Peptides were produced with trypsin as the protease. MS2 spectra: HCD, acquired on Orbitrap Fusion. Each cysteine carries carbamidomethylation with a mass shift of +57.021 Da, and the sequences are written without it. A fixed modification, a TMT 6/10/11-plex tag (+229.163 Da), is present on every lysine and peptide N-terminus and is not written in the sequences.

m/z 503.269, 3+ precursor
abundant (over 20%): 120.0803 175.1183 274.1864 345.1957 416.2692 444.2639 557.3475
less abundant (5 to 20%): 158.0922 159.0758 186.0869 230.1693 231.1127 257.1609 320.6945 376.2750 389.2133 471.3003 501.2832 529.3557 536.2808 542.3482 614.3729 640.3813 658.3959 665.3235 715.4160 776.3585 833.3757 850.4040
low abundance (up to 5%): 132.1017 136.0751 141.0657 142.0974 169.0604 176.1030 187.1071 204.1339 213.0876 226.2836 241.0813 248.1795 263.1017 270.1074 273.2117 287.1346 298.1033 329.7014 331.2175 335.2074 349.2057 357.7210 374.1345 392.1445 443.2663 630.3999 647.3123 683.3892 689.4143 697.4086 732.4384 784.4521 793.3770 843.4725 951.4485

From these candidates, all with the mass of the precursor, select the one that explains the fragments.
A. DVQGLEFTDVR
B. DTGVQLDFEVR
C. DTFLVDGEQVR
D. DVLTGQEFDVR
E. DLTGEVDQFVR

D; DVLTGQEFDVR.

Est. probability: 99%
Ion assignments: immonium F = 120.0803 | internal-TG-H2O = 141.0657 | y1-NH3 = 158.0922 | internal-TG = 159.0758 | y1 = 175.1183 | internal-GQ = 186.0869 | cleaved tag = 230.1693 | y2-NH3 = 257.1609 | internal-FD = 263.1017 | y2 = 274.1864 | internal-TGQ = 287.1346 | b1 = 345.1957 | internal-EFD-H2O = 374.1345 | y3 = 389.2133 | internal-EFD = 392.1445 | a2 = 416.2692 | b2 = 444.2639 | a3 = 529.3557 | y4 = 536.2808 | b3 = 557.3475 | a4 = 630.3999 | b4-H2O = 640.3813 | y5-H2O = 647.3123 | b4 = 658.3959 | y5 = 665.3235 | b5-H2O = 697.4086 | b5 = 715.4160 | y6-NH3 = 776.3585 | y6 = 793.3770 | y7-NH3 = 833.3757 | b6 = 843.4725 | y7 = 850.4040 | y8 = 951.4485